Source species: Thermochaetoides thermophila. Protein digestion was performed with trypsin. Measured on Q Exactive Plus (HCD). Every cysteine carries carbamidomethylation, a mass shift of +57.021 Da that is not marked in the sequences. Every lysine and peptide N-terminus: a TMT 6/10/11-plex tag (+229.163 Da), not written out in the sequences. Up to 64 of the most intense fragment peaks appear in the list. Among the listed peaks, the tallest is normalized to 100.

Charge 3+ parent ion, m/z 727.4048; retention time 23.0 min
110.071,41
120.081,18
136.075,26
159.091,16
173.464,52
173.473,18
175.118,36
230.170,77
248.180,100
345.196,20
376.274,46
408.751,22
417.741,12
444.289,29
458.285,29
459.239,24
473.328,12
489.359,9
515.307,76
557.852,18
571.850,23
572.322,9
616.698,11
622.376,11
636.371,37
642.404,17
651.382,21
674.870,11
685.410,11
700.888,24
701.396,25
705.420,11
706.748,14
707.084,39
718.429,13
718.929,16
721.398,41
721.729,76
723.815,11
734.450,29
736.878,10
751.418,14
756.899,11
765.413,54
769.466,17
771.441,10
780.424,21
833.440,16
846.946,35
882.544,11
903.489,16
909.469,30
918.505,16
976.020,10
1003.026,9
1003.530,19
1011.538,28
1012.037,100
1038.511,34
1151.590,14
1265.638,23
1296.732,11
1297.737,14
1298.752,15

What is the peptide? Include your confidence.
#1 DKNVNIEEEYILSR, probability 0.99

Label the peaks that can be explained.
- immonium Y, 136.075
- y(1), 175.118
- intact tag, 230.170
- b(1), 345.196
- b(3)^2+, 408.751
- b(4)^2+, 458.285
- b(5)^2+, 515.307
- b(6)^2+, 571.850
- b(7)^2+, 636.371
- y(5), 651.382
- b(8)^2+, 700.888
- b(8)^2+ 13C, 701.396
- prec-H2O^3+, 721.398
- prec-NH3^3+, 721.729
- b(9)-NH3^2+, 756.899
- b(9)^2+, 765.413
- y(6), 780.424
- b(10)^2+, 846.946
- b(11)^2+, 903.489
- y(7), 909.469
- y(13)^2+, 918.505
- y(8), 1038.511
- y(9), 1151.590
- y(10), 1265.638